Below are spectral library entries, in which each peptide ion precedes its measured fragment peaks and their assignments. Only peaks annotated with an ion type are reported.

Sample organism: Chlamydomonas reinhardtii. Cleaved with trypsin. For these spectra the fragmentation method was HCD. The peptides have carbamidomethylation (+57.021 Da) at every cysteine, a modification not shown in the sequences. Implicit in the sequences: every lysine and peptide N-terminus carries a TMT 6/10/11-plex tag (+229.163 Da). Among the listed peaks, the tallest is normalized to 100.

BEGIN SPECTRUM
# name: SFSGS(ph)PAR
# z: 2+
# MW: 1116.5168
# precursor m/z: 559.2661
# m/z|интенсивность|отнесение
112.087|7|Imm-R-NH3
158.092|13|y1-NH3
175.118|52|y1
230.169|30|whole tag
317.201|8|b1
326.181|7|y3-NH3
343.207|29|y3
464.269|8|b2
510.275|100|p-H3PO4²⁺
551.300|11|b3
608.321|8|b4
677.343|22|b5-H3PO4
703.349|5|y7-H3PO4
774.395|5|b6-H3PO4
845.437|4|b7-H3PO4
END SPECTRUM
Posterior probability: 0.99

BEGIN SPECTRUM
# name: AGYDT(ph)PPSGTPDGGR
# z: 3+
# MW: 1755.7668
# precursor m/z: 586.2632
# m/z|интенсивность|отнесение
112.087|13|Imm-R-NH3
136.075|15|Imm-Y
158.092|10|y1-NH3
175.118|22|y1
185.091|7|int(PS)
230.169|35|whole tag
251.123|14|y5²⁺
289.160|100|y3
301.206|14|b1
358.227|34|b2
404.187|17|y4
422.200|9|y9²⁺
470.727|14|y10²⁺
484.212|12|y5-NH3
493.296|22|a3
501.239|39|y5
521.290|63|b3
636.316|94|b4
659.307|26|y7
719.352|98|b5-H3PO4
746.339|44|y8
816.404|8|b6-H3PO4
825.381|26|y9-H2O
843.391|93|y9
END SPECTRUM
Posterior probability: 0.99

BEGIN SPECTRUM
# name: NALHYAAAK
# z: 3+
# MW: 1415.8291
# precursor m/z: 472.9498
# m/z|интенсивность|отнесение
110.071|100|Imm-H
136.075|36|Imm-Y
230.169|63|whole tag
333.198|14|b4²⁺
344.211|17|b1
376.273|26|y1
387.252|13|a2
415.248|49|b2
447.311|14|y2
500.337|12|a3
518.347|16|y3
528.332|60|b3
589.385|15|y4
752.448|5|y5
END SPECTRUM
Posterior probability: 0.99

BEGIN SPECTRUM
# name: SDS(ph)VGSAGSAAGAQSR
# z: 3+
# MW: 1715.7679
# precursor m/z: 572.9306
# m/z|интенсивность|отнесение
112.087|14|Imm-R-NH3
145.060|12|int(GS)
158.091|18|y1-NH3
159.075|12|int(SA)
175.118|47|y1
198.086|30|int(QS-H2O)
216.097|12|int(QS)
230.169|57|whole tag
432.227|20|b2
461.244|14|y4
501.247|56|b3-H3PO4
518.265|100|y5
589.302|94|y6
600.315|48|b4-H3PO4
657.336|42|b5-H3PO4
660.340|41|y7
744.369|21|b6-H3PO4
747.371|19|y8
755.312|13|b5
804.392|43|y9
824.334|41|b6-H2O
875.429|13|y10
END SPECTRUM
Posterior probability: 0.98